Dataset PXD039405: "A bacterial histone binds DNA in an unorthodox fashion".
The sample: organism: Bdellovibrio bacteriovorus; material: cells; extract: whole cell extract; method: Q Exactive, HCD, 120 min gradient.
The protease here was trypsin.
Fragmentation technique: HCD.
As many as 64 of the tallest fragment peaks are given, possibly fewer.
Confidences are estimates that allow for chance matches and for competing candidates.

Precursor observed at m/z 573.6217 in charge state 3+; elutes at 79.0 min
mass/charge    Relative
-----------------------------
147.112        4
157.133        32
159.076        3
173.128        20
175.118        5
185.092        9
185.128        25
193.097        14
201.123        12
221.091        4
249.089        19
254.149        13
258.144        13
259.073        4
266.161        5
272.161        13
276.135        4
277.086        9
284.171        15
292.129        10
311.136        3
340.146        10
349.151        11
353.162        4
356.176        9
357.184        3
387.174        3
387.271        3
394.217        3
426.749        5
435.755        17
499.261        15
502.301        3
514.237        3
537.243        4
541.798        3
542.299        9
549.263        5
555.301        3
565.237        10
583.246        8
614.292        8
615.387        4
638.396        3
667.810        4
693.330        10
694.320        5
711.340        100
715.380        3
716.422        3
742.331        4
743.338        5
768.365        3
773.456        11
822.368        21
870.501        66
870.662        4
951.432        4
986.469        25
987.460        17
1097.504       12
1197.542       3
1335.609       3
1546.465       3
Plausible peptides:
1) LASLGYQFQPDSQHK 0.99
Mods: none
Chemical formula: C77H115N21O24
Monoisotopic mass: 1717.8424 Da
Mass error: +0.5 ppm
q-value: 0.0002
From protein: Fe(3+) dicitrate transport protein FecA (fecA, P13036)
Species: Escherichia coli
Observed mass: 1717.843 Da
Order not fixed by the main ion series: L1-A2, G5-Q7, F8-Q9, S12-Q13
Interpreted peaks: 147.112 (y1), 157.133 (a2), 159.076 (internal-AS), 173.128 (internal-SL-CO), 185.128 (b2), 193.097 (internal-GY-CO), 201.123 (internal-SL), 221.091 (internal-GY), 254.149 (b3-H2O), 258.144 (internal-SLG), 266.161 (y2-H2O), 272.161 (b3), 276.135 (internal-QF), 284.171 (y2), 292.129 (internal-YQ), 349.151 (internal-GYQ), 356.176 (y6 2+), 394.217 (y3-H2O), 499.261 (y4), 565.237 (internal-PDSQH), 614.292 (y5), 667.810 (y11 2+), 693.330 (y6-H2O), 694.320 (y6-NH3), 711.340 (y6), 715.380 (b7-H2O), 822.368 (y7-NH3), 986.469 (y8), 1097.504 (y9-NH3)